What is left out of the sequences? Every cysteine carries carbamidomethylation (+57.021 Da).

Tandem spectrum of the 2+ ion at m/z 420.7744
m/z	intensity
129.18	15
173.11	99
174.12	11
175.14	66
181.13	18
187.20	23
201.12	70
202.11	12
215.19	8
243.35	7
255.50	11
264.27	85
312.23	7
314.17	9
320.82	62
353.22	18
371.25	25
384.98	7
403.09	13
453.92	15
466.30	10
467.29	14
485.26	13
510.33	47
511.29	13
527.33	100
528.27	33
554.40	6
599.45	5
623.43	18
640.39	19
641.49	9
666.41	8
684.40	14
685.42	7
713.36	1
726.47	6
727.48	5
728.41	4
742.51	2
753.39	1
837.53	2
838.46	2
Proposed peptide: SIIPVRR
Posterior probability: 0.98
Competing matches: none
Backbone bonds with an ion: 4 of 6 | Taxon: Danio rerio | Order not fixed by the main ion series: S1-I2, P4-V5
Fragment annotation:
173.11  a2
175.14  y1
201.12  b2
264.27  y4++
314.17  b3
320.82  y5++
510.33  b5
511.29  b5 13C
527.33  y4
528.27  y4 13C
623.43  y5-NH3
640.39  y5
641.49  y5 13C
666.41  b6

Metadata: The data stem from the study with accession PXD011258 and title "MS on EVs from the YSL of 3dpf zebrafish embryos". The sample was prepared from Danio rerio. Embryos dissociated with collagenase I; exosomes isolated from supernatant by ultracentrifugation; GFP-trap enrichment; nanoLC C18 100 min gradient on Orbitrap Fusion, HCD with ion trap MS2. Sample conditions: material: extracellular vesicles. Digestion was done with trypsin. The spectra come from LTQ Orbitrap, and fragmentation was by HCD. Fragment m/z values are accurate only to about 0.5.